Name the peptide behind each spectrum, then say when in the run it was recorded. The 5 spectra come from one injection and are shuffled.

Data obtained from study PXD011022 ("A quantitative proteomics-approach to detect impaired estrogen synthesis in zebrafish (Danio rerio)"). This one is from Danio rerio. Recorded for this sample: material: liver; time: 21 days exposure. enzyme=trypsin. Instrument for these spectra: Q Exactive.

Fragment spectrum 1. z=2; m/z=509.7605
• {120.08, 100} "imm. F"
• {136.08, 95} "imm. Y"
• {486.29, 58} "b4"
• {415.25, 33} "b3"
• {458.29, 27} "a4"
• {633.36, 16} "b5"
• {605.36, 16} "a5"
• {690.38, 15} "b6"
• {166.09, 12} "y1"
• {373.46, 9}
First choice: (tmt)-GAGAFGYF [very high, 99%]
RT (min): 78.4

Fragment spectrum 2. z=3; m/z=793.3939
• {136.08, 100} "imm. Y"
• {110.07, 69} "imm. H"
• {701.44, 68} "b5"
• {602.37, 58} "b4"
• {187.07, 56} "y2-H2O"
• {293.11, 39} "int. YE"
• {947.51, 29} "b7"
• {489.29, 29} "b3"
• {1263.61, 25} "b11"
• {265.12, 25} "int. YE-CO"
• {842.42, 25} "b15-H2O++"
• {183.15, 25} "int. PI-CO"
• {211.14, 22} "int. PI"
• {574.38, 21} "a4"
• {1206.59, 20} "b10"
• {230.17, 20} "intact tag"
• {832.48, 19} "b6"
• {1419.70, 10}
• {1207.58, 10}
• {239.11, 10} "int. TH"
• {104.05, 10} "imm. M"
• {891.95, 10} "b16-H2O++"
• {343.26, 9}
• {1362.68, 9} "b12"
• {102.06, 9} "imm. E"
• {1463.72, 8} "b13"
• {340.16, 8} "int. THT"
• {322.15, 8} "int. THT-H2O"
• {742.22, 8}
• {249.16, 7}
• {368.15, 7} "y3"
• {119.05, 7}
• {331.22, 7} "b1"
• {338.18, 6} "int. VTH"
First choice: (tmt)-TTGIVMDSGDGVTHTVPIYEG [very high, 99%]
RT (min): 48.8

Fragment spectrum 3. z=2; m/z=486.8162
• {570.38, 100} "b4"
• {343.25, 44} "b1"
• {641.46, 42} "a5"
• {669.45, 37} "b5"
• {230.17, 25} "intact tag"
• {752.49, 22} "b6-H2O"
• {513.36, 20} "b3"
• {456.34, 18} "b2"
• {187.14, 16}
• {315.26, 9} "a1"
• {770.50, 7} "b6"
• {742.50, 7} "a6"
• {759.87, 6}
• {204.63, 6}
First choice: (tmt)-LLGGVTIA [very high, 99%]
RT (min): 71.7

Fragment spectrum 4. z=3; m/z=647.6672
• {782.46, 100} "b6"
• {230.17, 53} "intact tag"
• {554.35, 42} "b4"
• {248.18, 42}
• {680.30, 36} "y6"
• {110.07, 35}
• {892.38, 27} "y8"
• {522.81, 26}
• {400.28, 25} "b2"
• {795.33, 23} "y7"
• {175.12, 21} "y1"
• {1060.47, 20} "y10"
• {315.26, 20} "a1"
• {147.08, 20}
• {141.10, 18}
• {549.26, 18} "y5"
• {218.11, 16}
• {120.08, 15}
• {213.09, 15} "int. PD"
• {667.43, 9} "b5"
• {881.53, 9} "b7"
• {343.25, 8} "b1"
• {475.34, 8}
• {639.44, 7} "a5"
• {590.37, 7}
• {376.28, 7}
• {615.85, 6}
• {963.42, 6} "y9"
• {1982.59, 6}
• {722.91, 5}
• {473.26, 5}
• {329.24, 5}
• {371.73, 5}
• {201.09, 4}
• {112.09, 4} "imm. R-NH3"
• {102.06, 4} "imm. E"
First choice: (tmt)-IGPGIDVPAPDMSTGER [very high, 99%]
RT (min): 44.5

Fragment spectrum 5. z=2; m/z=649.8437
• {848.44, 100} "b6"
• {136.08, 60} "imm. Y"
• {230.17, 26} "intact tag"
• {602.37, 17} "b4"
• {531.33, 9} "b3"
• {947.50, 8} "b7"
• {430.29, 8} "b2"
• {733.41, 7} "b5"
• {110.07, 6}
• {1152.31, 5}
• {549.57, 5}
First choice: (tmt)-TVTAMDVVYA [very high, 99%]
RT (min): 55.4